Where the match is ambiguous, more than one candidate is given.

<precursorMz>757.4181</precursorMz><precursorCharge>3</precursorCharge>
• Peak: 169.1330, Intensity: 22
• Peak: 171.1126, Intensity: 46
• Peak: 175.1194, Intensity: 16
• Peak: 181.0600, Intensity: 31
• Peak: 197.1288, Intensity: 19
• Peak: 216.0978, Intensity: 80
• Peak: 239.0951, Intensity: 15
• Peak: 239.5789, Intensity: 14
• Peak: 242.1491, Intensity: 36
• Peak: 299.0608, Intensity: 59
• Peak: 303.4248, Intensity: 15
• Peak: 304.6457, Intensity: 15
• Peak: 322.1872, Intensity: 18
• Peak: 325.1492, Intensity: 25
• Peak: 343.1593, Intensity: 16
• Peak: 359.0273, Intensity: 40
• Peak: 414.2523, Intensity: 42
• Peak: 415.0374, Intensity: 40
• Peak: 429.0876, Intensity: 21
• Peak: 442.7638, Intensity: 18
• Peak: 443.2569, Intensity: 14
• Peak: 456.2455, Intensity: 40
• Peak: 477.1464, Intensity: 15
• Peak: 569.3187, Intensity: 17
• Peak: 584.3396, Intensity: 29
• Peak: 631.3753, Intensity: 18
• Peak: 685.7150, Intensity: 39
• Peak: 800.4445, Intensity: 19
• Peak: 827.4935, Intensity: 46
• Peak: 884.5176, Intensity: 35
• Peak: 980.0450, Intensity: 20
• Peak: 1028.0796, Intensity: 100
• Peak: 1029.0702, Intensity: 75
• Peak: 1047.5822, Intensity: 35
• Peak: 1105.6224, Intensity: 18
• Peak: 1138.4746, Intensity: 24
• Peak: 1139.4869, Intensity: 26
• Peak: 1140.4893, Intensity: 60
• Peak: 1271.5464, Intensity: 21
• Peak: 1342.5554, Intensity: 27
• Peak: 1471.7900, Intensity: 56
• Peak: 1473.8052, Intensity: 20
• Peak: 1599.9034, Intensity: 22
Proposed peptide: SQPGSTIKPVLDYGPVIENKK - 90%
Calculated mass: 2269.2318 Da
Precursor error: +0.3 ppm
Intensity explained: 39%
Bond coverage: 6 of 20
From protein: Peptidoglycan glycosyltransferase (Penicillin-binding proteins 1A and 1B) (BATR1942_09020, A0ABN3ZBA4)
Protein positions: 390-410
Organism: Bacillus atrophaeus
Order not shown by the fragments: S1-Q2, P3-I7, K8-D12, P15-V16, I17-K21
Assignments:
y19^2+: 1028.08
b2: 216.10
y7: 827.49
y7^2+: 414.25
internal VIEN: 456.25
y19^3+: 685.72
y9: 1047.58
y8: 884.52
internal PGSTIK: 584.34
y14: 1599.90
y14^2+: 800.44
y8^2+: 442.76
y5: 631.38
internal PGST: 343.16

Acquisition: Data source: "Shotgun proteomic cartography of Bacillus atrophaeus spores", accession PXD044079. Sample source (organism): Bacillus atrophaeus ATCC 9372. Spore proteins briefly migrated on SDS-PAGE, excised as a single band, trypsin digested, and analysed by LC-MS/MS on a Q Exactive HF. Sample details: strain: ATCC 9372; material: spores; extract: SDS-PAGE single band, trypsin digest. Digestion enzyme: trypsin. Which instrument? Q Exactive HF.